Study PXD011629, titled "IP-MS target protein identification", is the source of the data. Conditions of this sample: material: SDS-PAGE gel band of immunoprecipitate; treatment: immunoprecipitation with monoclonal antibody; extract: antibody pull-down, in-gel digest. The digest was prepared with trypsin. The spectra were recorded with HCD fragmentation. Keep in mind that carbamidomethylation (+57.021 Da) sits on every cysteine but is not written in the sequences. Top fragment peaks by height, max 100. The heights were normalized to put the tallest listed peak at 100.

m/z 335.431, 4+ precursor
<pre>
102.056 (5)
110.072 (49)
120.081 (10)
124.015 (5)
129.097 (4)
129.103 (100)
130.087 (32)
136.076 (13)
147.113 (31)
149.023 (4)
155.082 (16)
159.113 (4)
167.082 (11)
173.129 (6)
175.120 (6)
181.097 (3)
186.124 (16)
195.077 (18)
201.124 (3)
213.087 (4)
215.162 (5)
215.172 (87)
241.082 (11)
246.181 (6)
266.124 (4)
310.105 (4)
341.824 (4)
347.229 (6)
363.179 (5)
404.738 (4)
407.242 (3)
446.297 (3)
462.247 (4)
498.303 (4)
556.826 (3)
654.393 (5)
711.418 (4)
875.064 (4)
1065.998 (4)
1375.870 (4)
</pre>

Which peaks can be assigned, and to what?
102.06 a1, 110.07 immonium H, 129.10 y1-H2O, 130.09 y1-NH3, 147.11 y1, 241.08 b2-H2O, 246.18 y2, 266.12 b5^2+, 347.23 y3, 363.18 internal PGAH, 404.74 y8^2+, 446.30 y4, 462.25 internal PGAHV, 654.39 y6, 711.42 y7

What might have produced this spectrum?
#1 EESGKPGAHVTVK, 99%

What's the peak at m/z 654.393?
m/z 654.393, ion y6, the last 6 residues (AHVTVK), charge 1+.

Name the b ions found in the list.
b5.

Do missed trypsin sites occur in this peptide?
None.